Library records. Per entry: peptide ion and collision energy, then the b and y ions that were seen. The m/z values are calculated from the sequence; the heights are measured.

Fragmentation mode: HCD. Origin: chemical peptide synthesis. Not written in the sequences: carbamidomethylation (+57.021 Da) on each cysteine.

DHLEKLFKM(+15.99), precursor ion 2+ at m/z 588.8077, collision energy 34
[
166.053 -- 24 y1
253.093 -- 100 b2
294.148 -- 19 y2
312.161 -- 1 b5++
366.177 -- 29 b3
441.217 -- 11 y3
462.765 -- 1 y7++
495.220 -- 12 b4
506.285 -- 18 b8++
531.294 -- 22 y8++
554.301 -- 7 y4
623.315 -- 7 b5
682.396 -- 9 y5
736.399 -- 14 b6
811.438 -- 18 y6
883.467 -- 11 b7
924.522 -- 20 y7
1011.562 -- 2 b8
]

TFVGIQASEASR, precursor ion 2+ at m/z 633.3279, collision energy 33
[
175.119 -- 5 y1
249.123 -- 69 b2
262.151 -- 3 y2
333.188 -- 9 y3
348.192 -- 7 b3
374.683 -- 3 y7++
405.213 -- 12 b4
431.225 -- 2 y8++
462.231 -- 4 y4
509.270 -- 2 y10++
518.297 -- 2 b5
549.263 -- 20 y5
620.300 -- 40 y6
748.358 -- 66 y7
861.442 -- 15 y8
918.464 -- 100 y9
1017.532 -- 46 y10
]

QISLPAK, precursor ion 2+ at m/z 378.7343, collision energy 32
[
147.113 -- 51 y1
218.150 -- 19 y2
242.150 -- 4 b2
315.203 -- 100 y3
329.182 -- 1 b3
428.287 -- 7 y4
515.319 -- 21 y5
628.403 -- 2 y6
]

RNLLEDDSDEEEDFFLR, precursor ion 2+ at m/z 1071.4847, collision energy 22
[
175.119 -- 25 y1
271.151 -- 13 b2
582.340 -- 100 y4
626.362 -- 22 b5
697.367 -- 20 y5
741.389 -- 64 b6
826.409 -- 11 y6
856.416 -- 79 b7
943.448 -- 8 b8
955.452 -- 9 y7
1058.475 -- 70 b9
1084.495 -- 57 y8
1187.517 -- 13 b10
1286.554 -- 53 y10
1316.560 -- 8 b11
1401.580 -- 49 y11
1445.603 -- 8 b12
1560.630 -- 59 b13
]

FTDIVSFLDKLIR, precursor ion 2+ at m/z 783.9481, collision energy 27
[
175.119 -- 11 y1
249.123 -- 10 b2
288.203 -- 5 y2
364.150 -- 50 b3
401.287 -- 5 y3
477.234 -- 35 b4
496.300 -- 4 y8++
529.382 -- 23 y4
545.835 -- 11 y9++
576.303 -- 16 b5
602.377 -- 20 y10++
644.409 -- 14 y5
659.890 -- 30 y11++
663.335 -- 6 b6
710.414 -- 19 y12++
757.493 -- 21 y6
810.403 -- 3 b7
904.561 -- 27 y7
923.487 -- 2 b8
991.594 -- 100 y8
1038.514 -- 4 b9
1090.662 -- 61 y9
1203.746 -- 7 y10
1279.693 -- 2 b11
1318.773 -- 12 y11
1392.777 -- 3 b12
]

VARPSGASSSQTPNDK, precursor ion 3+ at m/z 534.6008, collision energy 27
[
363.698 -- 34 b8++
376.183 -- 15 y3
407.214 -- 30 b9++
450.730 -- 20 b10++
473.235 -- 100 y4
514.760 -- 41 b11++
565.283 -- 38 b12++
574.283 -- 84 y5
639.357 -- 22 b7
702.342 -- 31 y6
726.389 -- 42 b8
789.374 -- 36 y7
813.421 -- 35 b9
876.406 -- 28 y8
900.453 -- 19 b10
]

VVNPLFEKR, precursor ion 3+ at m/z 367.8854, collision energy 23
[
175.119 -- 2 y1
199.144 -- 14 b2
290.166 -- 1 y4++
303.214 -- 5 y2
313.187 -- 2 b3
346.708 -- 5 y5++
395.235 -- 62 y6++
410.240 -- 1 b4
432.257 -- 5 y3
452.256 -- 100 y7++
501.790 -- 41 y8++
523.324 -- 1 b5
579.325 -- 21 y4
692.409 -- 8 y5
789.462 -- 19 y6
903.505 -- 1 y7
]

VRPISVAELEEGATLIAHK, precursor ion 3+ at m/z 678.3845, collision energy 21
[
147.113 -- 22 y1
256.177 -- 15 b2
284.172 -- 23 y2
355.209 -- 38 y3
362.229 -- 13 b7++
377.235 -- 8 y7++
405.745 -- 19 y8++
426.751 -- 61 b8++
466.314 -- 8 b4
468.293 -- 38 y4
470.267 -- 33 y9++
483.293 -- 56 b9++
534.788 -- 25 y10++
547.814 -- 76 b10++
553.346 -- 5 b5
581.377 -- 22 y5
591.330 -- 26 y11++
612.335 -- 56 b11++
640.846 -- 38 b12++
652.414 -- 21 b6
655.851 -- 12 y12++
676.364 -- 34 b13++
682.425 -- 45 y6
691.370 -- 6 y13++
723.451 -- 21 b7
726.888 -- 29 b14++
753.462 -- 22 y7
783.430 -- 11 b15++
784.420 -- 4 y15++
810.483 -- 100 y8
839.972 -- 18 b16++
840.962 -- 5 y16++
852.494 -- 79 b8
875.491 -- 11 b17++
889.488 -- 18 y17++
939.526 -- 67 y9
944.020 -- 32 b18++
965.578 -- 30 b9
1068.568 -- 38 y10
1094.620 -- 19 b10
1181.652 -- 13 y11
1223.663 -- 5 b11
]

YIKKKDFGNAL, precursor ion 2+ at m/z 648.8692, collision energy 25
[
203.139 -- 5 y2
277.155 -- 15 b2
510.795 -- 51 y9++
521.272 -- 8 y5
533.345 -- 3 b4
547.803 -- 30 b9++
567.338 -- 9 y10++
583.322 -- 100 b10++
636.299 -- 3 y6
661.440 -- 4 b5
764.394 -- 14 y7
776.466 -- 9 b6
892.489 -- 27 y8
923.535 -- 6 b7
980.556 -- 4 b8
1020.584 -- 37 y9
]

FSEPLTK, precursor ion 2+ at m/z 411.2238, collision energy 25
[
147.113 -- 21 y1
235.108 -- 26 b2
248.160 -- 11 y2
458.297 -- 55 y4
587.340 -- 33 y5
674.372 -- 100 y6
]

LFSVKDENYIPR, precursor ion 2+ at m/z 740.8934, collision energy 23
[
261.160 -- 38 b2
272.172 -- 85 y2
348.192 -- 34 b3
385.256 -- 7 y3
447.260 -- 6 b4
517.767 -- 25 y8++
548.319 -- 9 y4
567.301 -- 21 y9++
575.355 -- 8 b5
610.817 -- 100 y10++
662.362 -- 11 y5
684.351 -- 35 y11++
690.382 -- 22 b6
791.405 -- 27 y6
906.432 -- 95 y7
1034.526 -- 87 y8
1133.595 -- 7 y9
1209.615 -- 25 b10
1220.627 -- 34 y10
]

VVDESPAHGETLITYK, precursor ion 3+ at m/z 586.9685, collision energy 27
[
147.113 -- 3 y1
199.144 -- 17 b2
310.176 -- 3 y2
314.171 -- 3 b3
411.224 -- 4 y3
530.246 -- 1 b5
531.285 -- 2 y9++
615.330 -- 11 y11++
658.846 -- 13 y12++
723.367 -- 11 y13++
780.881 -- 100 y14++
830.415 -- 22 y15++
924.504 -- 4 y8
1061.563 -- 2 y9
1229.652 -- 1 y11
]

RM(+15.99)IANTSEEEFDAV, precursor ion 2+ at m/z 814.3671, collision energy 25
[
118.086 -- 5 y1
189.123 -- 22 y2
304.144 -- 14 b2
304.150 -- 14 y3
395.697 -- 1 b7++
417.228 -- 11 b3
451.219 -- 23 y4
460.219 -- 7 b8++
488.265 -- 21 b4
524.740 -- 38 b9++
580.261 -- 19 y5
589.261 -- 79 b10++
602.308 -- 20 b5
662.796 -- 19 b11++
703.356 -- 26 b6
709.304 -- 2 y6
720.309 -- 100 b12++
755.828 -- 35 b13++
790.388 -- 23 b7
919.430 -- 45 b8
925.379 -- 2 y8
1048.473 -- 43 b9
1177.515 -- 59 b10
1324.584 -- 17 b11
1324.590 -- 17 y12
1439.611 -- 11 b12
1510.648 -- 3 b13
]

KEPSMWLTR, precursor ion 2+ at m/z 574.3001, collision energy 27
[
175.119 -- 3 y1
258.145 -- 8 b2
276.167 -- 2 y2
355.198 -- 1 b3
389.251 -- 3 y3
397.205 -- 1 y6++
436.720 -- 1 b7++
442.230 -- 1 b4
445.731 -- 30 y7++
510.253 -- 1 y8++
573.270 -- 1 b5
575.330 -- 6 y4
706.370 -- 4 y5
759.349 -- 1 b6
793.403 -- 5 y6
872.433 -- 1 b7
890.455 -- 100 y7
973.481 -- 1 b8
1019.498 -- 15 y8
]